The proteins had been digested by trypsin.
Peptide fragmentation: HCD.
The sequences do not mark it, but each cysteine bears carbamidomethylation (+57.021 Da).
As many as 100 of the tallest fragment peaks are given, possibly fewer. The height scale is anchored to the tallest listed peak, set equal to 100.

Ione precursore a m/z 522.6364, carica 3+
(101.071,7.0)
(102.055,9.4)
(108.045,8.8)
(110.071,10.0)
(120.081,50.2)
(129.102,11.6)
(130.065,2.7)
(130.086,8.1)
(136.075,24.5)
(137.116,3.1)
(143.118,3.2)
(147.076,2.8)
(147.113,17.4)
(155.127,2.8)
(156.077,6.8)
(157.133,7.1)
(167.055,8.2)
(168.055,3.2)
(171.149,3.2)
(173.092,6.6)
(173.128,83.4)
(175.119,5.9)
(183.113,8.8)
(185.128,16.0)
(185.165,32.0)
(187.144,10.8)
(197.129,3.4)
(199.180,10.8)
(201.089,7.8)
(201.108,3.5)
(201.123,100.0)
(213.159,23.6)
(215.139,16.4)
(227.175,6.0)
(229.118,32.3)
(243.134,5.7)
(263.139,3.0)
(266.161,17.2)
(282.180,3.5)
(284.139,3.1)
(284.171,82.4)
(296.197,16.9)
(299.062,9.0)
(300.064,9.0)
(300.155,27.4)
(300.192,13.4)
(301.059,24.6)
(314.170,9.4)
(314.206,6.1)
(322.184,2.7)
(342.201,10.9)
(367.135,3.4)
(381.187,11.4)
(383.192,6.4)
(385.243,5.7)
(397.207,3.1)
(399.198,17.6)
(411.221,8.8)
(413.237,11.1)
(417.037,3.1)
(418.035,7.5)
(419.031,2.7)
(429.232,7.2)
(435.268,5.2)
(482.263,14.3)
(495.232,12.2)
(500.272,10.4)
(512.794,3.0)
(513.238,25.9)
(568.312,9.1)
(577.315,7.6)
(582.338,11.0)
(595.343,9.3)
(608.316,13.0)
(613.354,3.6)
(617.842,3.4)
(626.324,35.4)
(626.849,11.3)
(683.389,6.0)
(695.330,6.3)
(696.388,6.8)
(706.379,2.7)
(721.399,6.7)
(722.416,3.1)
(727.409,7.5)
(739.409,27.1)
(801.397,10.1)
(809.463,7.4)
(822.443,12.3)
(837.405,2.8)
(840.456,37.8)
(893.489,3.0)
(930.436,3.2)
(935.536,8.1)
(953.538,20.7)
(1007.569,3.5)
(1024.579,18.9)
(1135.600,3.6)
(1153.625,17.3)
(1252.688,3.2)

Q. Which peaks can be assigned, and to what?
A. [(147.113, "y1 +K"), (284.171, "y2 +H"), (399.198, "y3 +N(deam)"), (513.238, "y4 +N"), (626.324, "y5 +L"), (739.409, "y6 +L"), (840.456, "y7 +T"), (953.538, "y8 +L"), (1024.579, "y9 +A"), (512.794, "y9^2"), (1153.625, "y10 +E"), (577.315, "y10^2"), (1252.688, "y11 +V"), (626.849, "y11^2"), (683.389, "y12^2 +I"), (201.123, "b2 +IS"), (314.206, "b3 +I"), (613.354, "b6 +VEA"), (129.102, "y1-18"), (130.086, "y1-17"), (266.161, "y2-18"), (381.187, "y3-18"), (495.232, "y4-18"), (822.443, "y7-18"), (935.536, "y8-18"), (1135.600, "y10-18"), (568.312, "y10-18^2"), (617.842, "y11-18^2"), (183.113, "b2-18"), (296.197, "b3-18"), (595.343, "b6-18"), (173.128, "a2"), (157.133, "internal-AL-28"), (173.092, "internal-EA-28"), (185.128, "internal-AL"), (185.165, "internal-IV-28"), (187.144, "internal-LT-28"), (197.129, "internal-LT-18"), (199.180, "internal-LL-28"), (201.089, "internal-EA"), (213.159, "internal-IV"), (215.139, "internal-LT"), (227.175, "internal-LL"), (229.118, "internal-VE"), (282.180, "internal-SIV-18"), (300.155, "internal-VEA"), (300.192, "internal-SIV"), (314.170, "internal-EAL"), (342.201, "internal-IVE"), (367.135, "internal-NN(deam)H"), (413.237, "internal-IVEA"), (429.232, "internal-SIVE"), (102.055, "imm. E"), (110.071, "imm. H")]

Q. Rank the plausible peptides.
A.
- ISIVEALTLLNN(deam)HK: 95%